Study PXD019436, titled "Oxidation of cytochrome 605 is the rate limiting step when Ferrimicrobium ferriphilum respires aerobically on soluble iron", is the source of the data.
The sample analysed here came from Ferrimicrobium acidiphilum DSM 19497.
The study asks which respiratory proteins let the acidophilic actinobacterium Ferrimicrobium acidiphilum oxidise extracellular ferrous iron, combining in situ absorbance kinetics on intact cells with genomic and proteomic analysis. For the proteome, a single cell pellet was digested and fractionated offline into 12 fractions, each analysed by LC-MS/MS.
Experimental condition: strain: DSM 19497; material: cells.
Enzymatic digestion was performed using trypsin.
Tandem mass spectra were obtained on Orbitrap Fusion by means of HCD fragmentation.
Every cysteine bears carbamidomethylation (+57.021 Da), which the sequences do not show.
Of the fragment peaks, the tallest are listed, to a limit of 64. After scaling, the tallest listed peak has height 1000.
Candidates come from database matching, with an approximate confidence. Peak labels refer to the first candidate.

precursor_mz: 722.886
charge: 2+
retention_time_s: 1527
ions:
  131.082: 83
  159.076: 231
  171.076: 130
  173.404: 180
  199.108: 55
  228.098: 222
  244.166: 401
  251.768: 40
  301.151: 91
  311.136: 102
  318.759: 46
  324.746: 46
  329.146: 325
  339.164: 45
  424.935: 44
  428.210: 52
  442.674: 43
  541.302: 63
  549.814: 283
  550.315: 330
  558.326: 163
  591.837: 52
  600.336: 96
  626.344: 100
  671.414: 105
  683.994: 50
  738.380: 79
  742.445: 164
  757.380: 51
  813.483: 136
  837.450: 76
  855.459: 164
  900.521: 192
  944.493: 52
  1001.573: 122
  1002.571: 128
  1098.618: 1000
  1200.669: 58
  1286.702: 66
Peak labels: y2 +PK = 244.17 | y6 = 558.33 | y7 +L = 671.41 | y8 +A = 742.45 | y9 +A = 813.48 | y10 +S = 900.52 | y11 +T = 1001.57 | y12 +P = 1098.62 | y12^2 = 549.81 | y13^2 +T = 600.34 | y14 +S = 1286.70 | b2 +SA = 159.08 | y6-NH3 = 541.30 | b3-H2O = 228.10 | b4-H2O = 329.15 | a2 = 131.08 | internal-TP = 199.11 | y12^2+i = 550.32 | y11+i = 1002.57
Rank 1: SASTPTSAALGSAVPK
Confidence: firm, 99%
PTMs: none; Theoretical neutral mass: 1443.7569 Da; Matched intensity: 73%; Backbone bonds with an ion: 10 of 15; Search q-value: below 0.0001; From protein: DUF929 domain-containing protein (FEAC_12650, A0A0D8FV04); Residues: 38-53; Organism: Ferrimicrobium acidiphilum; Precursor neutral mass: 1443.757 Da; Termini: one end was not made by the enzyme; Order taken from the database: S1-A2, G11-V14, P15-K16